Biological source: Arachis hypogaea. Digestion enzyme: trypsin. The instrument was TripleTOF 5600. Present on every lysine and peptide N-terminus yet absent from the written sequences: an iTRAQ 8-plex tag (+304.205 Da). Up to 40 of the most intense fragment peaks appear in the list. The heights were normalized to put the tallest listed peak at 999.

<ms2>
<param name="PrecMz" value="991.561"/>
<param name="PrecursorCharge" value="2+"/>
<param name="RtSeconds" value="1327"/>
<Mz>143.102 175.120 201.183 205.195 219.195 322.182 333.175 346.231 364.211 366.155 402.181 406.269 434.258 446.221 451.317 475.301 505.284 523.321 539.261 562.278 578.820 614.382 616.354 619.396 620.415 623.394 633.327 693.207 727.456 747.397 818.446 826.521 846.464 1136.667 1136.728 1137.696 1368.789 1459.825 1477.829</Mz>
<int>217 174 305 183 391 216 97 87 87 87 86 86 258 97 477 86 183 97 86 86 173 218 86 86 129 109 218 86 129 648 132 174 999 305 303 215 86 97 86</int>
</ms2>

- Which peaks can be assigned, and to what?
  451.32  y1
614.38  y2
727.46  y3
826.52  y4
434.26  b1
505.28  b2
747.40  b4
846.46  b5
1368.79  b11
523.32  int PAAAVL

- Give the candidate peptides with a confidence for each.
  1) EAQNVPAAAVLYK	secure, 99%

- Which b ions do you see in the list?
  b1, b2, b4, b5 and b11.

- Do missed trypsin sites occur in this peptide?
  No, none.

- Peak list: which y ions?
  y1, y2, y3 and y4.

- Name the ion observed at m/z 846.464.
  The peak at m/z 846.464 comes from b5, that is, the first 5 residues (EAQNV), charge 1+.